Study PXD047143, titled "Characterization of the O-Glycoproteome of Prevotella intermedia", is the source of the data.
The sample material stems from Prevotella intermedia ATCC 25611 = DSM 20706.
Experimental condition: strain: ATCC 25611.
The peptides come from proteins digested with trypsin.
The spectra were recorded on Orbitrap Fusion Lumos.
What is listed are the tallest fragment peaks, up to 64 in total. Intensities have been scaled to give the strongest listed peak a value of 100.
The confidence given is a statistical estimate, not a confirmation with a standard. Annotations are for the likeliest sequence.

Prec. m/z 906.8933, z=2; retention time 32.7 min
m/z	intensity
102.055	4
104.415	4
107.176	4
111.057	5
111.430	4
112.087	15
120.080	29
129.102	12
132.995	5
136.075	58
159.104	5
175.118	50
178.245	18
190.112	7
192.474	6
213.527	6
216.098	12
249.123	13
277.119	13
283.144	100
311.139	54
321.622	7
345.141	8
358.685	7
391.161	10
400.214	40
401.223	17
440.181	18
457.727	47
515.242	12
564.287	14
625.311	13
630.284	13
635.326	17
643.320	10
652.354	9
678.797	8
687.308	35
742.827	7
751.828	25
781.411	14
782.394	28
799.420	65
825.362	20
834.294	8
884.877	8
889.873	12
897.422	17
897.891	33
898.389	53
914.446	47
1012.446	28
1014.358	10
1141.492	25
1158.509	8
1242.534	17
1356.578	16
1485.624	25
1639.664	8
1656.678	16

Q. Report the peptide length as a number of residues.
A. 14 amino acid residues.

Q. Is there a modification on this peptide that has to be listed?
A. None to report.

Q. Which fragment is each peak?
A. 175.118 [y1], 652.354 [y5], 799.420 [y6], 914.446 [y7], 457.727 [y7++], 515.242 [y8++], 1158.509 [y9], 630.284 [y10++], 687.308 [y11++], 751.828 [y12++], 825.362 [y13++], 311.139 [b2], 440.181 [b3], 1014.358 [b8], 401.223 [y3-NH3], 564.287 [y4-NH3], 635.326 [y5-NH3], 781.411 [y6-H2O], 782.394 [y6-NH3], 897.422 [y7-NH3], 1012.446 [y8-NH3], 1141.492 [y9-NH3], 1242.534 [y10-NH3], 1356.578 [y11-NH3], 678.797 [y11-NH3++], 1485.624 [y12-NH3], 742.827 [y12-H2O++], 283.144 [a2], 897.891 [precursor-H2O++], 216.098 [internal-NT], 249.123 [internal-FE-CO], 277.119 [internal-FE], 345.141 [internal-ENT], 391.161 [internal-FEN], 102.055 [immonium E], 112.087 [immonium R-NH3], 120.080 [immonium F], 136.075 [immonium Y], 898.389 [precursor-H2O++ isotope]

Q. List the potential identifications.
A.
- YFENTEDDFAYSRR (firm, 99%)